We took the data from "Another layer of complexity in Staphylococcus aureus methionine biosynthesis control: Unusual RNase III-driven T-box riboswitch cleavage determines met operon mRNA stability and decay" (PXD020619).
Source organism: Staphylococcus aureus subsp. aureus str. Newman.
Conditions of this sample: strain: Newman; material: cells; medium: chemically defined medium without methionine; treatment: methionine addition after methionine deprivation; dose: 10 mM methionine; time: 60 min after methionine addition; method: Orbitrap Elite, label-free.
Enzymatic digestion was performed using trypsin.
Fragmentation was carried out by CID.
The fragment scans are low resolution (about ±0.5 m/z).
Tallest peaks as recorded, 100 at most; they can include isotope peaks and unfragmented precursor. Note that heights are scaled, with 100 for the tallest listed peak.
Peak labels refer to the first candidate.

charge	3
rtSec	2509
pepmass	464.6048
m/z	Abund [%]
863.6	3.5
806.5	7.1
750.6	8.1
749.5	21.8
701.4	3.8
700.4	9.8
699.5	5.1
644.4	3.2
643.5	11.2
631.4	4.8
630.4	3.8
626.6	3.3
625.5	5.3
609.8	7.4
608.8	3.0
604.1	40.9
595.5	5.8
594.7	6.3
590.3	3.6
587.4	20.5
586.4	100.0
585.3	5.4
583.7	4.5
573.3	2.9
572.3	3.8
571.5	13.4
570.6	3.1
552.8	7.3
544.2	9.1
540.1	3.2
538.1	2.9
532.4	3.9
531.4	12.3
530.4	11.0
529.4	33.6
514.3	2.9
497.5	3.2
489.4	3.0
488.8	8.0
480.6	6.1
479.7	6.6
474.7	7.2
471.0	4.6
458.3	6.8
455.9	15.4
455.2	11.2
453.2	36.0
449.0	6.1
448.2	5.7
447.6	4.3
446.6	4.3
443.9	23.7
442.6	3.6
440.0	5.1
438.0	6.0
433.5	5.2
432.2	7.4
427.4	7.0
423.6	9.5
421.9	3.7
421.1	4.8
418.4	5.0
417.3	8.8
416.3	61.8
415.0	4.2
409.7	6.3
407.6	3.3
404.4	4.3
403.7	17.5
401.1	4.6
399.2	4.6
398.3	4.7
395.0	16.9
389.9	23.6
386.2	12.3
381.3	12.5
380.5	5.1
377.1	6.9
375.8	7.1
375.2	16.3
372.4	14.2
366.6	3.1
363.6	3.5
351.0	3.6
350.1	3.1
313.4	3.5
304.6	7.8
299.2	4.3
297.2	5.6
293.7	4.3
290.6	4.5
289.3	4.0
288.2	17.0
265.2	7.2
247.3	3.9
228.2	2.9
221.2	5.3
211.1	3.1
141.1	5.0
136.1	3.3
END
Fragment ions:
586.4  y5
416.3  y3
604.1  y10^2
529.4  y4
749.5  y6
587.4  y5 isotope
403.7  b6^2
288.2  y2
395.0  b6-H2O^2
375.2  y6^2
643.5  b5
530.4  y4 isotope
417.3  y3 isotope
750.6  y6 isotope
806.5  b6
427.4  b3
863.6  b7
136.1  immonium Y
644.4  b5 isotope
514.3  b4
Possible peptides:
#1 [Carbamidomethyl]-KKLSEYGLQLR - 70%
#2 K[Carbamidomethyl]KLSEYGLQLR - 15%
Too few site-determining ions to place the modification firmly.
Source protein: Small ribosomal subunit protein uS4 (rpsD, A6QHQ3)
Measured neutral mass: 1390.793 Da